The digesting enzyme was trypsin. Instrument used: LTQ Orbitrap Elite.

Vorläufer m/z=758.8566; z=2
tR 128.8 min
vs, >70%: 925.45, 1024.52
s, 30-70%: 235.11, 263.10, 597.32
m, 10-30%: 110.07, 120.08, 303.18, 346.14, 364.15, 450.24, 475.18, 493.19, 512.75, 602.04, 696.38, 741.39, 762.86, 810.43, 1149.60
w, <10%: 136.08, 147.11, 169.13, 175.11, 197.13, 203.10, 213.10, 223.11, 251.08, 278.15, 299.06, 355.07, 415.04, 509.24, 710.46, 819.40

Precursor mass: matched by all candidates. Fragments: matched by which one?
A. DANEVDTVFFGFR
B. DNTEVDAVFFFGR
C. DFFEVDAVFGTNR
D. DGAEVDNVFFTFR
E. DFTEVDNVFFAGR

The answer is E, DFTEVDNVFFAGR.

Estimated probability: 99%
Peak labels:
303.18 → y3
450.24 → y4
597.32 → y5
696.38 → y6
810.43 → y7
925.45 → y8
1024.52 → y9
263.10 → b2
364.15 → b3
493.19 → b4
346.14 → b3-H2O
475.18 → b4-H2O
235.11 → a2
120.08 → imm(F)